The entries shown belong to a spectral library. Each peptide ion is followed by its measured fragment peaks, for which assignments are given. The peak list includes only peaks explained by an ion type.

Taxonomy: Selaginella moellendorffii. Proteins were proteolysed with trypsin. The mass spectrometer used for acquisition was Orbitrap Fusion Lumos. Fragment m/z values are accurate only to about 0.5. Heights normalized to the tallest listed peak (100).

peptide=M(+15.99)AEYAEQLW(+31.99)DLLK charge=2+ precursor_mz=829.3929
1) x = 348.2; h = 21; label = b3+
2) x = 488.5; h = 12; label = y4+
3) x = 493.3; h = 4; label = b4-H2O+
4) x = 511.3; h = 13; label = b4+
5) x = 554.3; h = 5; label = a5+
6) x = 564.3; h = 4; label = b5-H2O+
7) x = 582.4; h = 17; label = b5+
8) x = 583.4; h = 4; label = b5+ isotope
9) x = 689.6; h = 4; label = y5-NH3+
10) x = 693.4; h = 6; label = b6-H2O+
11) x = 706.6; h = 50; label = y5+
12) x = 707.6; h = 12; label = y5+ isotope
13) x = 711.5; h = 20; label = b6+
14) x = 712.4; h = 5; label = b6+ isotope
15) x = 720.7; h = 5; label = y11++
16) x = 819.6; h = 49; label = y6+
17) x = 930.8; h = 12; label = y7-NH3+
18) x = 931.7; h = 4; label = y7-NH3+ isotope
19) x = 935.7; h = 3; label = b8-NH3+
20) x = 947.8; h = 51; label = y7+
21) x = 948.8; h = 17; label = y7+ isotope
22) x = 952.6; h = 29; label = b8+
23) x = 953.7; h = 7; label = b8+ isotope
24) x = 1058.8; h = 7; label = y8-H2O+
25) x = 1076.8; h = 93; label = y8+
26) x = 1077.8; h = 32; label = y8+ isotope
27) x = 1147.8; h = 100; label = y9+
28) x = 1148.8; h = 35; label = y9+ isotope
29) x = 1170.7; h = 10; label = b9+
30) x = 1171.7; h = 6; label = b9+ isotope
31) x = 1285.8; h = 9; label = b10+
32) x = 1293.0; h = 4; label = y10-H2O+
33) x = 1310.9; h = 98; label = y10+
34) x = 1311.9; h = 44; label = y10+ isotope
35) x = 1398.9; h = 10; label = b11+
36) x = 1399.8; h = 7; label = b11+ isotope
37) x = 1440.0; h = 31; label = y11+
38) x = 1441.0; h = 14; label = y11+ isotope
39) x = 1511.9; h = 20; label = b12+
40) x = 1512.9; h = 9; label = b12+ isotope
Reliability: 90%

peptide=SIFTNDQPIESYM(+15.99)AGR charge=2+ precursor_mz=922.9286
1) x = 700.5; h = 35; label = y6+
2) x = 749.6; h = 20; label = y13++
3) x = 788.6; h = 12; label = b7-H2O+
4) x = 806.7; h = 14; label = b7+
5) x = 823.1; h = 42; label = y14++
6) x = 829.6; h = 42; label = y7+
7) x = 914.3; h = 15; label = precursor-H2O++
8) x = 1039.7; h = 100; label = y9+
9) x = 1040.7; h = 25; label = y9+ isotope
10) x = 1145.8; h = 17; label = b10+
11) x = 1167.9; h = 23; label = y10+
12) x = 1396.9; h = 13; label = y12+
Reliability: 99%